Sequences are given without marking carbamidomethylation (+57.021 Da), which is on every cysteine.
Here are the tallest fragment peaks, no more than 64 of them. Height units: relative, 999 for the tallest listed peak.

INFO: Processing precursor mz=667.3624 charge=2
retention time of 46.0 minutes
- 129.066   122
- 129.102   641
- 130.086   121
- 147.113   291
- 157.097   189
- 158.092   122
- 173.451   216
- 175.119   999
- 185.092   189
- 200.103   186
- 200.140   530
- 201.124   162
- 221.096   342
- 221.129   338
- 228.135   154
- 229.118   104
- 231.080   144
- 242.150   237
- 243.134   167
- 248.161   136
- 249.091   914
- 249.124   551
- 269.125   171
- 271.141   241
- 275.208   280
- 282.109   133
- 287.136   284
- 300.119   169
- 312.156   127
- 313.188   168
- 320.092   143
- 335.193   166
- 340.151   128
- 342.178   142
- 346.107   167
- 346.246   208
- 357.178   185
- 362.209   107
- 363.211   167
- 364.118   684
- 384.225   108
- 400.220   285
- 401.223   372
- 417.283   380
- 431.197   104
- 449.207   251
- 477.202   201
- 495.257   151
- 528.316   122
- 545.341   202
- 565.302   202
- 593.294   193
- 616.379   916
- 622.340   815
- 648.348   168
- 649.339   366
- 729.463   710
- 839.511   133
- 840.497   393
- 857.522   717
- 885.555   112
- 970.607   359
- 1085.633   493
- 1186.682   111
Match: M(+15.99)TDIQIAQAAKK
Conf.: 0.99
Lower-ranked matches: none
PTMs: oxidation on M1; Theoretical neutral mass: 1332.7071 Da; Cleavages seen: 11 of 11; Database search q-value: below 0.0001; Protein match: Formate--tetrahydrofolate ligase (fhs, Q8RHF4); Species: Fusobacterium nucleatum
Assignments:
* 129.102 = y1-H2O
* 130.086 = y1-NH3
* 147.113 = y1
* 185.092 = b2-CH4SO
* 200.103 = internal-AQ
* 200.140 = internal-AK
* 201.124 = internal-DI-CO
* 221.096 = a2
* 229.118 = internal-DI
* 231.080 = b2-H2O
* 242.150 = internal-IQ
* 249.091 = b2
* 271.141 = internal-AQA
* 275.208 = y2
* 300.119 = b3-CH4SO
* 313.188 = internal-QIA
* 342.178 = internal-AQAA
* 346.107 = b3-H2O
* 346.246 = y3
* 357.178 = internal-DIQ
* 364.118 = b3
* 384.225 = internal-IAQA
* 417.283 = y4
* 449.207 = a4
* 477.202 = b4
* 528.316 = y5-NH3
* 545.341 = y5
* 616.379 = y6
* 729.463 = y7
* 840.497 = y8-NH3
* 857.522 = y8
* 970.607 = y9
* 1085.633 = y10
* 1186.682 = y11

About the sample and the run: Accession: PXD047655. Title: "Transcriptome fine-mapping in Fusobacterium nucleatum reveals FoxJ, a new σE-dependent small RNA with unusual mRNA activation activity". Sampled organism(s): Fusobacterium nucleatum subsp. nucleatum ATCC 23726. Conditions of this sample: strain: ATCC 23726; material: cells; genome: NZ_CP028109.1. Proteins were proteolysed with trypsin. Spectra were acquired by HCD fragmentation; the instrument was Orbitrap Fusion.